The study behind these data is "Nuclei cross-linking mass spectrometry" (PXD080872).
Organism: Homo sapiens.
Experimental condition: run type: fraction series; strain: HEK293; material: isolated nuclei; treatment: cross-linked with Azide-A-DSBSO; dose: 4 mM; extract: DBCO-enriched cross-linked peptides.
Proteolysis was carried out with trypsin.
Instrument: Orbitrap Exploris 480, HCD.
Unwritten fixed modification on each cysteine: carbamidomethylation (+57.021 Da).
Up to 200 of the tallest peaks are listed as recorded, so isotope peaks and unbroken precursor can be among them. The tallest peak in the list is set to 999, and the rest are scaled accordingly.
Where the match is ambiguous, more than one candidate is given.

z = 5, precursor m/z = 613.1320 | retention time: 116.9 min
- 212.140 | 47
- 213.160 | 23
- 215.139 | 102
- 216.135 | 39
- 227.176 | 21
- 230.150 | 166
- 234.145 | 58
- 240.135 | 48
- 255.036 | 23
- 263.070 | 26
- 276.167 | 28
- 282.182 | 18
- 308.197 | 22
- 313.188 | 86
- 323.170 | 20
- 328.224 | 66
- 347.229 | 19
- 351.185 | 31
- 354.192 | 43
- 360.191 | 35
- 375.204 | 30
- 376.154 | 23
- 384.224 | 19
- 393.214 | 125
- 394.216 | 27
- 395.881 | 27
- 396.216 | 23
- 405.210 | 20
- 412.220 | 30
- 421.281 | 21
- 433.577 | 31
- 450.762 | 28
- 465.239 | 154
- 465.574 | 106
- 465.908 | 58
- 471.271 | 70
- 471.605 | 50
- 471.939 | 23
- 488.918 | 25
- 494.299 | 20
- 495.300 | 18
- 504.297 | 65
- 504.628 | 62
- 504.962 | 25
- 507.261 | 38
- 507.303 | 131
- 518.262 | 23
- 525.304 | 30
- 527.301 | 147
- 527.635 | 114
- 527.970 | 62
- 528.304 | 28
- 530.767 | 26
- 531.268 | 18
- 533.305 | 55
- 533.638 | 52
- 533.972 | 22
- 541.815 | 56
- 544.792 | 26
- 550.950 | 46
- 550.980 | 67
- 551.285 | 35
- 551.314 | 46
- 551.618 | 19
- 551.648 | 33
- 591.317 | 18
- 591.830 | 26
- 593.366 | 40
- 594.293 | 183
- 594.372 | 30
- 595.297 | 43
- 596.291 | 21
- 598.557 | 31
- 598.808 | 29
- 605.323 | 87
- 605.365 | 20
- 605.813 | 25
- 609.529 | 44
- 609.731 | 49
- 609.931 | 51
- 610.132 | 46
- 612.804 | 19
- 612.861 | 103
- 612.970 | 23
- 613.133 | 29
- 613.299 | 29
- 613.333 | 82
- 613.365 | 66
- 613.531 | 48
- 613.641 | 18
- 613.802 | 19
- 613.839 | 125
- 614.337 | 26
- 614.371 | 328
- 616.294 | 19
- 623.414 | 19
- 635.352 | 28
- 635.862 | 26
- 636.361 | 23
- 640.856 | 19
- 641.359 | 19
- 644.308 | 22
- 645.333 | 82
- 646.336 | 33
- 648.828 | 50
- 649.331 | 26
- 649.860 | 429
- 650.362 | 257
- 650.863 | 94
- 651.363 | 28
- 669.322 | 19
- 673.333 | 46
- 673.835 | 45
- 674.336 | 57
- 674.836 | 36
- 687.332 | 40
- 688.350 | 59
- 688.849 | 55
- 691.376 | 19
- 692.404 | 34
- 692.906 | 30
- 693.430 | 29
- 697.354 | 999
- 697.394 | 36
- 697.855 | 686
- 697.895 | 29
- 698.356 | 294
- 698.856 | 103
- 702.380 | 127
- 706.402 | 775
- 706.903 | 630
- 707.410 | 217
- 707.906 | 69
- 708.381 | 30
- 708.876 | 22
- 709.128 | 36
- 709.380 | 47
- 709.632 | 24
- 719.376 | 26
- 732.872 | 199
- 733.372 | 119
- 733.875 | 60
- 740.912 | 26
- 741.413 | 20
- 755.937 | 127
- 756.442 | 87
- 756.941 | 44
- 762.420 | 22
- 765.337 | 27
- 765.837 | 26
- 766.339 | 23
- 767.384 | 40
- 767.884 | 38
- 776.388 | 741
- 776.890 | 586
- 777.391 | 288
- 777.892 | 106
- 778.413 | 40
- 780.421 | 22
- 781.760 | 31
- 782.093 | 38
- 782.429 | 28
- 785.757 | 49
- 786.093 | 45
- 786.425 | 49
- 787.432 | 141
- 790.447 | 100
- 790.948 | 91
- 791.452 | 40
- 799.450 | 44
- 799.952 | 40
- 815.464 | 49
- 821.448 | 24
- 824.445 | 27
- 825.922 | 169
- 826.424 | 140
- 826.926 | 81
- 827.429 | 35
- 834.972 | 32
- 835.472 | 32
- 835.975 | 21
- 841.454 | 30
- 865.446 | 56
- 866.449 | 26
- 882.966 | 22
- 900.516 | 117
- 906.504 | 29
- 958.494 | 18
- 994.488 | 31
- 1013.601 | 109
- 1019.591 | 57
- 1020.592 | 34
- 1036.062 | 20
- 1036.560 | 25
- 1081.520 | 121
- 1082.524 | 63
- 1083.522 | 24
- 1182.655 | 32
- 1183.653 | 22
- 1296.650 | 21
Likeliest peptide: TKYPTQSGKPPLLVSAPSKSESALSCLSK (99%)
Modifications: only the fixed ones
Elemental formula: C134H225N35O44S
Calculated mass: 3060.6165 Da
Cleavages seen: 22 of 28
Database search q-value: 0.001
Protein match: ATP-dependent RNA helicase DDX24 (DDX24, Q9GZR7)
Residues: 807-835
Marked peaks: 212.140 b2-H2O, 213.160 internal LV, 216.135 y2-H2O, 227.176 internal LL, 230.150 b2, 234.145 y2, 308.197 internal PPL, 313.188 internal PSK, 347.229 y3, 351.185 b6-H2O++, 354.192 y6++, 360.191 b6++, 375.204 b3-H2O, 384.224 internal APSK, 393.214 b3, 394.216 b3 isotope, 395.881 b11+++, 396.216 b11+++ isotope, 421.281 internal PPLL, 433.577 b12+++, 465.239 y13+++, 465.574 y13+++ isotope, 465.908 y13+++ 2nd isotope, 471.271 b13+++, 471.605 b13+++ isotope, 471.939 b13+++ 2nd isotope, 488.918 y14+++, 504.297 b14+++, 504.628 b14+++ isotope, 504.962 b14+++ 2nd isotope, 507.261 y4, 533.305 b15+++, 533.638 b15+++ isotope, 533.972 b15+++ 2nd isotope, 544.792 b10++, 550.950 y16+++, 551.285 y16+++ isotope, 551.618 y16+++ 2nd isotope, 591.317 b5, 594.293 y5, 595.297 y5 isotope, 609.529 p-H2O^5, 609.731 p-NH3^5, 609.931 p-NH3^5 isotope, 610.132 p-NH3^5 2nd isotope, 613.133 p^5, 613.333 p^5 isotope, 613.531 p^5 2nd isotope, 616.294 internal PSKSES, 640.856 b12-H2O++, 641.359 b12-H2O++ isotope, 648.828 y12++, 649.331 y12++ isotope, 649.860 b12++, 650.362 b12++ isotope, 650.863 b12++ 2nd isotope, 651.363 b12++ 3rd isotope, 688.350 y13-H2O++, 688.849 y13-H2O++ isotope, 691.376 a6, 697.354 y13++, 697.394 b13-H2O++, 697.855 y13++ isotope, 697.895 b13-H2O++ isotope, 698.356 y13++ 2nd isotope, 698.856 y13++ 3rd isotope, 706.402 b13++, 706.903 b13++ isotope, 707.410 b13++ 2nd isotope, 707.906 b13++ 3rd isotope, 719.376 b6, 732.872 y14++, 733.372 y14++ isotope, 733.875 y14++ 2nd isotope, 755.937 b14++, 756.442 b14++ isotope, 756.941 b14++ 2nd isotope, 767.384 y15-H2O++, 767.884 y15-H2O++ isotope, 776.388 y15++, 776.890 y15++ isotope, 777.391 y15++ 2nd isotope, 777.892 y15++ 3rd isotope, 778.413 y7, 781.760 y23+++, 782.093 y23+++ isotope, 782.429 y23+++ 2nd isotope, 785.757 b23+++, 786.093 b23+++ isotope, 786.425 b23+++ 2nd isotope, 790.447 b15-H2O++, 790.948 b15-H2O++ isotope, 791.452 b15-H2O++ 2nd isotope, 799.450 b15++, 799.952 b15++ isotope, 824.445 y24+++, 825.922 y16++, 826.424 y16++ isotope, 826.926 y16++ 2nd isotope, 827.429 y16++ 3rd isotope, 834.972 b16++, 835.472 b16++ isotope, 835.975 b16++ 2nd isotope, 865.446 y8, 866.449 y8 isotope, 994.488 y9, 1036.062 y20++, 1036.560 y20++ isotope, 1081.520 y10, 1082.524 y10 isotope, 1083.522 y10 2nd isotope, 1296.650 y12